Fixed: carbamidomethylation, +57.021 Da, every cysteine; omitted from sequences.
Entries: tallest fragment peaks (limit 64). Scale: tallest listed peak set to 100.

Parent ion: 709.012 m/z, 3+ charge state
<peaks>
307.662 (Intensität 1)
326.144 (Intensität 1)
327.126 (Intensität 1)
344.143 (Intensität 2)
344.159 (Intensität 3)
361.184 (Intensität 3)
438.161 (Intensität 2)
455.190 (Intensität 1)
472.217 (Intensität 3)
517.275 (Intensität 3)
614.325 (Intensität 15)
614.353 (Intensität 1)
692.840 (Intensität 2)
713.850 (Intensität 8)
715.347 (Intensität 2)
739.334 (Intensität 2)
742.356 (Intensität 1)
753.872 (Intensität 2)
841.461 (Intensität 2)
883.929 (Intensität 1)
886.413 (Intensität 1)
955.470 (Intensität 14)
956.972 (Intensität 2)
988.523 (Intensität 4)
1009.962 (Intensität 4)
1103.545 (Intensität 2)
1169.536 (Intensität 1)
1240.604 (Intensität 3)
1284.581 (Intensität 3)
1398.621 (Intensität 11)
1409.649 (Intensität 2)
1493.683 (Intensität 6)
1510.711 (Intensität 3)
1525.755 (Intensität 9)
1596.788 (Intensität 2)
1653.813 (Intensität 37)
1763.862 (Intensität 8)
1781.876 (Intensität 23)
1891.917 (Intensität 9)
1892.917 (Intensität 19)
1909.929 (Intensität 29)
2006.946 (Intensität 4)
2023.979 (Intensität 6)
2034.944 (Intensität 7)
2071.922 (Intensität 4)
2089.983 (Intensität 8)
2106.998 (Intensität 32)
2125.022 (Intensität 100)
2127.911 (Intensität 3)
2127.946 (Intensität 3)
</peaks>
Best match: TNQQGAVWHDFNLPNLDR
Estimated confidence: secure, 99%
Chemical formula: C93H137N29O29; Matched intensity: 80%; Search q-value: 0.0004; Order not fixed by the main ion series: N15-R18
Peak identities:
517.28	y4
614.33	y5
307.66	y5²⁺
841.46	y7
988.52	y8
1103.55	y9
1240.60	y10
713.85	y11²⁺
1525.76	y12
1596.79	y13
1653.81	y14
1781.88	y15
1909.93	y16
955.47	y16²⁺
2023.98	y17
344.16	b3
472.22	b4
1284.58	b11
1398.62	b12
1409.65	y11-NH3
1763.86	y15-H2O
1891.92	y16-H2O
1892.92	y16-NH3
2006.95	y17-NH3
326.14	b3-H2O
327.13	b3-NH3
455.19	b4-NH3
1493.68	b13-H2O
2125.02	prec

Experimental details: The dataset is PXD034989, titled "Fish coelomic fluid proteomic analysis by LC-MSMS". Conditions of this sample: organism: Oncorhynchus mykiss. Protease used: trypsin. Acquisition instrument: timsTOF Pro.